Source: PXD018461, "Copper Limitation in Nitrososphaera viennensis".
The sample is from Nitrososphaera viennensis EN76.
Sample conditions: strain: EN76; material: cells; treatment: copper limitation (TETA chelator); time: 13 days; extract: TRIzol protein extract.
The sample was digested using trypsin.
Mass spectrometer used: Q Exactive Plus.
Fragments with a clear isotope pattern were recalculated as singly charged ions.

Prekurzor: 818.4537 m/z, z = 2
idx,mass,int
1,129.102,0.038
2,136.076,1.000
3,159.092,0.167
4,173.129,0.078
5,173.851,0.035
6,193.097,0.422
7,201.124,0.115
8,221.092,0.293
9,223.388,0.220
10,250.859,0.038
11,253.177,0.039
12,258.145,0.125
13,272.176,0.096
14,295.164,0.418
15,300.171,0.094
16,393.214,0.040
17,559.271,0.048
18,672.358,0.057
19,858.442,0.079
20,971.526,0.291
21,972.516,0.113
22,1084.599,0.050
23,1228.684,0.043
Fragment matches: 136.08 immonium Y; 159.09 immonium W; 173.13 LS-CO internal; 193.10 GY-CO internal; 201.12 LS internal; 221.09 GY internal; 258.15 SLG internal; 272.18 a2; 295.16 y2; 300.17 b2; 858.44 b7; 971.53 b8; 1084.60 b9
Best hit: WIKDSDLLLSLGYL
Chance of being right: 90%
Modified residues: none
Chemical formula: C78H122N16O22
Monoisotopic mass: 1634.8920 Da
Bonds covered: 5 of 13
From protein: Glycinamide ribonucleotide synthetase (NVIE_027110, A0A060HKE4)